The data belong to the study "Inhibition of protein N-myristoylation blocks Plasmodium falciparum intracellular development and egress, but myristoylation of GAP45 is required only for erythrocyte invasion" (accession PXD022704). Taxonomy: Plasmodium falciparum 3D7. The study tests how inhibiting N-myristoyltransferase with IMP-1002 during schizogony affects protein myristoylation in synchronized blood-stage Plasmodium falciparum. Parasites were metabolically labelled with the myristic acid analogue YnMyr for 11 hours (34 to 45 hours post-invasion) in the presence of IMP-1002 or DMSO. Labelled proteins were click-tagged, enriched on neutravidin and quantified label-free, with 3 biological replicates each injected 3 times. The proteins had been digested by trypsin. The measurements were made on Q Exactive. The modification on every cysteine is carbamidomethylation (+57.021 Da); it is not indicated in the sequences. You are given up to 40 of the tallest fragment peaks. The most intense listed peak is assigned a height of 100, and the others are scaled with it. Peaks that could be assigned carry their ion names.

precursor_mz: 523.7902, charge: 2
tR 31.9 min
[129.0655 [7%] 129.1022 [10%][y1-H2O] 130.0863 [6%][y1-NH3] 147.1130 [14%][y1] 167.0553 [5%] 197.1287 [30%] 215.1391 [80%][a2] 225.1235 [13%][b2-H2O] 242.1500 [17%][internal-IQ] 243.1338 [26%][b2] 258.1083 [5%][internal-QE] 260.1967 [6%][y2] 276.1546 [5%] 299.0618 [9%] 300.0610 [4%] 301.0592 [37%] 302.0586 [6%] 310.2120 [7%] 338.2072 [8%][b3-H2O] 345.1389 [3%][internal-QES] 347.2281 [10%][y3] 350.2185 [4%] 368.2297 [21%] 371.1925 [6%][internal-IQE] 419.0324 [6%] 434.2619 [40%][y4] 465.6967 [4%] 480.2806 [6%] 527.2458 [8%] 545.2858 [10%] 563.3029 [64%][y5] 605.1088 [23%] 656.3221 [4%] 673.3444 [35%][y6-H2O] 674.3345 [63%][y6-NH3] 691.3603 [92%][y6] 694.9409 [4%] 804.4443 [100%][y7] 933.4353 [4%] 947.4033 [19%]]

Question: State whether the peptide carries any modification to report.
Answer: None.

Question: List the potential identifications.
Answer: EIIQESSIK
Conf.: 0.99
Runners-up: none close

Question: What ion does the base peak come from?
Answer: The m/z 804.4443 peak is y7, meaning the last 7 residues (IQESSIK), charge 1+.

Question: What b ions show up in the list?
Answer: b2.

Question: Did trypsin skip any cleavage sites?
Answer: No site was missed.